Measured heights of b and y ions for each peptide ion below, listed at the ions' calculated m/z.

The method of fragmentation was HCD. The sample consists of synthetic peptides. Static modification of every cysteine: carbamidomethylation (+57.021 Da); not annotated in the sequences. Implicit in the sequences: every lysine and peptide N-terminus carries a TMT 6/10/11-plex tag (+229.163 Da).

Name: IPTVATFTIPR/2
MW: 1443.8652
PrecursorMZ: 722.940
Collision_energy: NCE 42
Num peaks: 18
175.119 22 y1
272.172 48 y2
343.254 100 b1
385.256 11 y3
440.307 2 b2
486.303 7 y4
541.355 9 b3
633.372 7 y5
640.423 12 b4
711.460 14 b5
734.420 9 y6
805.457 14 y7
812.508 9 b6
904.525 9 y8
959.576 4 b7
1005.573 7 y9
1060.624 6 b8
1102.625 88 y10

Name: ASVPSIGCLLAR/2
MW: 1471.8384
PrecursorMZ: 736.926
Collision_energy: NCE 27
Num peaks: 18
175.119 23 y1
246.156 3 y2
301.207 34 b1
359.240 2 y3
388.239 28 b2
472.324 2 y4
487.308 100 b3
493.776 3 y9(2+)
671.393 4 b5
689.376 6 y6
784.477 6 b6
841.498 3 b7
889.492 3 y8
986.545 60 y9
1001.529 3 b8
1172.646 13 y11
1227.697 3 b10
1298.734 4 b11

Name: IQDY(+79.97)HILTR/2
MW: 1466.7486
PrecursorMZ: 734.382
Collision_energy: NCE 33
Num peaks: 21
175.119 67 y1
276.167 46 y2
343.254 71 b1
389.251 39 y3
471.313 23 b2
483.718 67 b5(2+)
502.335 12 y4
540.260 29 b6(2+)
563.258 4 y8(2+)
586.340 100 b3
596.802 22 b7(2+)
639.394 10 y5
647.326 8 b8(2+)
829.369 10 b4
882.423 68 y6
966.428 25 b5
997.450 14 y7
1079.512 19 b6
1125.509 6 y8
1192.596 16 b7
1293.644 9 b8

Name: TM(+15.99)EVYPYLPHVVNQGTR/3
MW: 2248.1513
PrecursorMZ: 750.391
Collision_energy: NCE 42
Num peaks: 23
175.119 30 y1
276.167 3 y2
331.218 25 b1
333.188 11 y3
455.746 35 y8(2+)
461.247 17 y4
478.253 20 b2
504.273 9 y9(2+)
575.290 28 y5
607.296 100 b3
674.358 84 y6
706.364 99 b4
773.426 83 y7
788.408 3 b11(2+)
869.428 77 b5
910.485 31 y8
966.480 2 b6
1007.538 87 y9
1120.622 8 y10
1129.544 10 b7
1242.628 3 b8
1283.686 4 y11
1380.738 6 y12

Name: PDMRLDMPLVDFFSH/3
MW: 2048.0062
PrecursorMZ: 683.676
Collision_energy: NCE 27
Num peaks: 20
156.077 100 y1
243.109 51 y2
365.199 3 b4(2+)
390.177 7 y3
442.250 71 b2
479.255 65 b6(2+)
481.243 4 y8(2+)
537.246 19 y4
544.775 15 b7(2+)
649.844 11 b9(2+)
652.273 5 y5
699.378 11 b10(2+)
756.891 56 b11(2+)
804.389 32 y13(2+)
830.425 32 b12(2+)
903.960 27 b13(2+)
947.476 35 b14(2+)
957.503 3 b6
961.478 7 y8
1092.518 9 y9

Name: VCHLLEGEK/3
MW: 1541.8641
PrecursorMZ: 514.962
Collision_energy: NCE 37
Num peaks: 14
313.668 98 b3(2+)
329.239 10 b1
370.210 35 b4(2+)
376.276 33 y1
426.752 6 b5(2+)
489.269 51 b2
491.273 4 b6(2+)
505.318 13 y2
562.340 66 y3
626.328 100 b3
691.382 70 y4
739.412 11 b4
804.466 41 y5
917.551 6 y6

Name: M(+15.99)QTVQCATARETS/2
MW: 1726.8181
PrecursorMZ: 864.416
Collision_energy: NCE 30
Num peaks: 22
207.098 7 y2
336.140 7 y3
377.206 62 b1
492.241 21 y4
505.264 21 b2
563.278 28 y5
606.312 38 b3
664.326 24 y6
696.850 52 b10(2+)
705.380 59 b4
735.363 28 y7
761.371 52 b11(2+)
811.895 90 b12(2+)
895.394 55 y8
993.469 21 b6
1023.452 90 y9
1064.507 34 b7
1122.521 76 y10
1165.554 24 b8
1223.568 72 y11
1236.591 14 b9
1351.627 100 y12

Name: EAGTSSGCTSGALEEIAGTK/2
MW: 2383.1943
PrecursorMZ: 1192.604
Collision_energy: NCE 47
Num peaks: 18
359.213 100 b1
376.276 37 y1
430.250 40 b2
477.323 15 y2
487.271 38 b3
534.345 26 y3
588.319 26 b4
605.382 22 y4
675.351 17 b5
718.466 6 y5
762.383 11 b6
819.405 13 b7
847.509 3 y6
979.435 8 b8
1080.483 3 b9
1167.515 3 b10
1224.536 4 b11
1295.573 2 b12

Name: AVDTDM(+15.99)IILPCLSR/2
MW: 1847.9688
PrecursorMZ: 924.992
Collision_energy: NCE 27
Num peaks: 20
175.119 19 y1
262.151 4 y2
301.207 41 b1
375.235 5 y3
400.276 33 b2
515.303 100 b3
616.350 5 b4
632.318 59 y5
731.377 62 b5
745.403 25 y6
858.487 20 y7
878.413 9 b6
971.571 7 y8
991.497 11 b7
1104.581 19 b8
1118.606 20 y9
1217.665 22 b9
1233.633 3 y10
1334.681 16 y11
1449.708 4 y12

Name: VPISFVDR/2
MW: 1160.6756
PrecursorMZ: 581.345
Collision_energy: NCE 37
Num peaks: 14
175.119 58 y1
290.146 3 y2
329.239 67 b1
389.214 1 y3
426.291 2 b2
536.283 3 y4
539.375 6 b3
623.315 7 y5
626.407 14 b4
736.399 3 y6
773.476 12 b5
833.452 100 y7
872.544 3 b6
987.571 11 b7